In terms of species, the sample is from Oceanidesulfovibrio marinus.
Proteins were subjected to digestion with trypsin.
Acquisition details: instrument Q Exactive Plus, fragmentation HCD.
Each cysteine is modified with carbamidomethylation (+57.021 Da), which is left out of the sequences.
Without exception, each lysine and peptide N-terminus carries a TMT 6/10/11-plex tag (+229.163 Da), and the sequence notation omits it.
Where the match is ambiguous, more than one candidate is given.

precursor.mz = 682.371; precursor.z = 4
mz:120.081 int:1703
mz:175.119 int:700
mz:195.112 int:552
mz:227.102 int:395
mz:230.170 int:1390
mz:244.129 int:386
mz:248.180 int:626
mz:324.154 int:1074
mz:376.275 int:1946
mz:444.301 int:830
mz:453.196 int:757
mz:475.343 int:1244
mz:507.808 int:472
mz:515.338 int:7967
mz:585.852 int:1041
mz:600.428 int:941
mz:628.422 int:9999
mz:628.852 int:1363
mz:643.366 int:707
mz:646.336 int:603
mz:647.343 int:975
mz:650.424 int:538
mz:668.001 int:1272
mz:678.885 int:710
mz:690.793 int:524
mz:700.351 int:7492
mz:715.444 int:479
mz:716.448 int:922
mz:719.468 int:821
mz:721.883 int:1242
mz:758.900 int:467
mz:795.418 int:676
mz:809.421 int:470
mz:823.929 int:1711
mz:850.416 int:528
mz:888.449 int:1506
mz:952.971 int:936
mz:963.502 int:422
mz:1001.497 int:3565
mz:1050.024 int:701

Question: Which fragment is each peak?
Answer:
376.275	y1
475.343	y2
719.468	y4
628.852	y8 2+
721.883	y10 2+
795.418	y11 2+
823.929	y12 2+
888.449	y13 2+
952.971	y14 2+
1001.497	y15 2+
668.001	y15 3+
1050.024	y16 2+
700.351	y16 3+
444.301	b2
515.338	b3
628.422	b4
600.428	a4
195.112	internal PP
227.102	internal PE
324.154	internal PPE
453.196	internal PPEE
120.081	imm(F)
230.170	whole tag

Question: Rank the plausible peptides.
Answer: TLAIPPEEGFGEHREDMIVK
Match probability: 0.99

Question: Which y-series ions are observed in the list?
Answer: y1, y2, y4, y8, y10, y11, y12, y13, y14, y15 and y16.

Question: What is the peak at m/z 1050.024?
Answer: The peak at m/z 1050.024 comes from y16 2+, that is, the last 16 residues (PPEEGFGEHREDMIVK), charge 2+.

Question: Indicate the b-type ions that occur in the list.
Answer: b2, b3 and b4.

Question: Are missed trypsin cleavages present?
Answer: Missed sites: 1, after R14.